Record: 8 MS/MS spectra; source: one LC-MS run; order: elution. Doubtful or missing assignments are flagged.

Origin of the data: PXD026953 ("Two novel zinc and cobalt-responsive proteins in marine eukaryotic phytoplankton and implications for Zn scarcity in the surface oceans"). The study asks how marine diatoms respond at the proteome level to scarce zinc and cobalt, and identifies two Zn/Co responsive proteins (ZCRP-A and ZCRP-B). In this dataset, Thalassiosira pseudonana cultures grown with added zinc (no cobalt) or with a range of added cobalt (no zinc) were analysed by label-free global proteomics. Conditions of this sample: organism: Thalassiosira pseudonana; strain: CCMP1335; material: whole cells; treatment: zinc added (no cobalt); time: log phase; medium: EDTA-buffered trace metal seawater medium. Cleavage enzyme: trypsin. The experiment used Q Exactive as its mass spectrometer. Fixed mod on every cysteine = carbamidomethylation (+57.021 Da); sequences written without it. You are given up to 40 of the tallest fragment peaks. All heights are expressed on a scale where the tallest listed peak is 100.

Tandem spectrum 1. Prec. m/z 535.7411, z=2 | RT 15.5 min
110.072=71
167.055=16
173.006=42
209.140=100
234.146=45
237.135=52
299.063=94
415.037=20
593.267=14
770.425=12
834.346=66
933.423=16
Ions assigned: immonium H 110.072, a2 209.140, y2 234.146, b2 237.135, b6 593.267, y8 834.346, y9 933.423
Best hit: HVGPSDEDSK
Confidence: probable

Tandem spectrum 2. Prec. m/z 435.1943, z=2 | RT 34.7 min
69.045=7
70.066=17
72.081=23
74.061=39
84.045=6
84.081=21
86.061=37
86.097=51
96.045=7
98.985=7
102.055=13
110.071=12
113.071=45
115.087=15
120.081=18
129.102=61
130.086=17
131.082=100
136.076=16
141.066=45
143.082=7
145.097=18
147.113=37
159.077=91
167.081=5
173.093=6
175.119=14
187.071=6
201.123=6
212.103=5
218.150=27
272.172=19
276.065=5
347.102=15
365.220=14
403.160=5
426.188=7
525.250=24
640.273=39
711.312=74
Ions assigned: immonium T 74.061, immonium K-NH3 84.081, immonium F 120.081, y1-H2O 129.102, y1-NH3 130.086, a2 131.082, b2-H2O 141.066, int(TA-CO) 145.097, y1 147.113, b2 159.077, int(TA) 173.093, int(AD) 187.071, y2-NH3 201.123, b3-H2O 212.103, y2 218.150, int(DC) 276.065, int(ADC) 347.102, y3 365.220, p-H2O++ 426.188, y4 525.250, y5 640.273, y6 711.312
Best hit: GTADCFAK
Confidence: secure

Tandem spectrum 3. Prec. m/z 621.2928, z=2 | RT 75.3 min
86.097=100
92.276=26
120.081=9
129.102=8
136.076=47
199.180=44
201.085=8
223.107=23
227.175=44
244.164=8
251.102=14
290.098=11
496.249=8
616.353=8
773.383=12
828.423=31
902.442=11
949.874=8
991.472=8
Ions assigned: immonium Y 136.076, a2 223.107, b2 251.102, y8++ 496.249, y7 828.423, y8 991.472
Best hit: SYYPEVQAER
Confidence: uncertain

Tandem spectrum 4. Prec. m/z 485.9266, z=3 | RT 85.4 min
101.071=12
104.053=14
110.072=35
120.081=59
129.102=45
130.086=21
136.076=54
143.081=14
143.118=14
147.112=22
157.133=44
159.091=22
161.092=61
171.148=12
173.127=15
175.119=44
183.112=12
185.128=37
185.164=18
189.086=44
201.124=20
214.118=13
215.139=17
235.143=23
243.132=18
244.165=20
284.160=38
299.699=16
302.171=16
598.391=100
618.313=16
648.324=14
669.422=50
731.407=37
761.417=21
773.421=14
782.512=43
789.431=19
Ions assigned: nothing assigned
Best hit: none found

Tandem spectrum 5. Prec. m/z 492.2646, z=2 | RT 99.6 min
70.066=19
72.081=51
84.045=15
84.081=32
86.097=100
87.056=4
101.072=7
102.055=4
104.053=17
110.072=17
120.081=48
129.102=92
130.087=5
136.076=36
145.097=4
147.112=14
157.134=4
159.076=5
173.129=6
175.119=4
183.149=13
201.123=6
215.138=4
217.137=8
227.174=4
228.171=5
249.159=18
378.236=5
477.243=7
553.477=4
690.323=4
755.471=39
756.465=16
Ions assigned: nothing assigned
Best hit: unidentified

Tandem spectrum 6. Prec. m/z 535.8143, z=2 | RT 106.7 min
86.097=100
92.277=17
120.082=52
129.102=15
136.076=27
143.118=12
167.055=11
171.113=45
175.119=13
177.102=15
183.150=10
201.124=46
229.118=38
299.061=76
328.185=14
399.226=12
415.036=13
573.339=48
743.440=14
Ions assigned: immonium L/I 86.097, int(VA-CO) 143.118, int(VA) 171.113, y1 175.119, a2 201.124, b2 229.118, b3 328.185, b4 399.226, y5 573.339, y7 743.440
Best hit: DIVAVPTSIR
Confidence: probable

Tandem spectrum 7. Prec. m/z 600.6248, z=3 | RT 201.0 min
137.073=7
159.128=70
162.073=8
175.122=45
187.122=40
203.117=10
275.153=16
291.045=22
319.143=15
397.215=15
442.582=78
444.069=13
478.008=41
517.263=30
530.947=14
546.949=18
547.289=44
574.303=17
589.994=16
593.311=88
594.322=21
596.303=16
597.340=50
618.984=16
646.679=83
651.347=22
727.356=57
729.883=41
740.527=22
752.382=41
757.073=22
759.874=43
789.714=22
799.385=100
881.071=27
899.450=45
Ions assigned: nothing assigned
Best hit: unidentified

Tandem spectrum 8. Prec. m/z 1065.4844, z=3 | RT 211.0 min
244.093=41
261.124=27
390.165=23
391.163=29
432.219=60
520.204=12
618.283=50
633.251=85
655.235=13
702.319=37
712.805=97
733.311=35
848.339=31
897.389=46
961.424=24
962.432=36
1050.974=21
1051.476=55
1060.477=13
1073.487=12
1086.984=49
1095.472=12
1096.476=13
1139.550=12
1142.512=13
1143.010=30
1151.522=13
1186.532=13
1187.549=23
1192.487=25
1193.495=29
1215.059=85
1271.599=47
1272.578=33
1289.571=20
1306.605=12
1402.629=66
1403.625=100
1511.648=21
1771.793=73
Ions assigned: nothing assigned
Best hit: no reliable match